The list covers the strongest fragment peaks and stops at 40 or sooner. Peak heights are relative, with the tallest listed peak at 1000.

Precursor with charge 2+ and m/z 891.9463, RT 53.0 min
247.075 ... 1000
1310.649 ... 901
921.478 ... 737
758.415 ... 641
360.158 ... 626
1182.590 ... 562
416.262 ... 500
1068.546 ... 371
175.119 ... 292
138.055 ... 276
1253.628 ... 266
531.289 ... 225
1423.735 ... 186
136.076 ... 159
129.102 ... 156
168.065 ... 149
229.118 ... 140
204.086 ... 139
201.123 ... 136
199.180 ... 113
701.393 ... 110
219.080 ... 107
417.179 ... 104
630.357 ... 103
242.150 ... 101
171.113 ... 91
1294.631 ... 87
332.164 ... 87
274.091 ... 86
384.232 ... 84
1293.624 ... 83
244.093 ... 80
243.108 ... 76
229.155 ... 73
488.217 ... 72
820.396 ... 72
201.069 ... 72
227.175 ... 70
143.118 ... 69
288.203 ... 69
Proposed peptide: MDILGANFYGAVDQIR (99%)
Modified residues: none | Formula: C79H123N21O24S | Matched intensity: 86% | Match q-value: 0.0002 | Neutral mass: 1781.878 Da | Order taken from the database: M1-D2
Annotation:
* 175.119 = y1
* 288.203 = y2
* 416.262 = y3
* 531.289 = y4
* 630.357 = y5
* 701.393 = y6
* 758.415 = y7
* 921.478 = y8
* 1068.546 = y9
* 1182.590 = y10
* 1253.628 = y11
* 1310.649 = y12
* 1423.735 = y13
* 247.075 = b2
* 360.158 = b3
* 1293.624 = y12-NH3
* 219.080 = a2
* 332.164 = a3
* 143.118 = int(LG-CO)
* 171.113 = int(LG)
* 199.180 = int(IL-CO)
* 201.123 = int(DI-CO)
* 227.175 = int(IL)
* 229.118 = int(DI)
* 242.150 = int(QI)
* 243.108 = int(GAN)
* 244.093 = int(DQ)
* 136.076 = Y immonium
* 1294.631 = y12-NH3 isotope

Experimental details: The analysed material came from Roseburia intestinalis L1-82. Recorded for this sample: strain: L1-82; genome: PRJNA30005; medium: YCFA with 0.5% acetylated galactoglucomannan; time: mid-exponential phase. Digest: trypsin. The mass spectrometer used was Q Exactive, with HCD as the fragmentation method.